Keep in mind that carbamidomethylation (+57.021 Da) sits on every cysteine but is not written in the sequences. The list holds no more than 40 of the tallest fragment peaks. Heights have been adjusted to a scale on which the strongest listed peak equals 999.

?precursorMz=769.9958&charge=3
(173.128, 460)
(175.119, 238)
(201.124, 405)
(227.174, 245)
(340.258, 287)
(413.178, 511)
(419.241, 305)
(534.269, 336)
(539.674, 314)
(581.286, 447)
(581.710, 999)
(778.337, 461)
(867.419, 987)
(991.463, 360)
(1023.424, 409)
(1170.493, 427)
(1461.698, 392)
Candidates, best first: {"KMEELTMQM[Oxidation]FNMEDDMLR": "likely", "KMEELTM[Oxidation]QMFNMEDDMLR": "long shot"}
The peaks do not settle the modification site.
Neutral mass: 2306.966 Da
Labelled peaks (top candidate): y1 at 175.119 | y3 at 419.241 | y4 at 534.269 | y6 at 778.337 | b8 at 991.463 | y8 at 1023.424 | y9 at 1170.493

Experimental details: The material is from Mus musculus. Recorded for this sample: strain: conditionally immortalized mouse podocyte line; material: differentiated podocytes (cultured cells); treatment: dasatinib; dose: 2 µM; time: 1 h treatment; extract: phosphotyrosine immunoprecipitation, in-gel trypsin digest. The enzyme used for digestion was trypsin. Spectra from Q Exactive.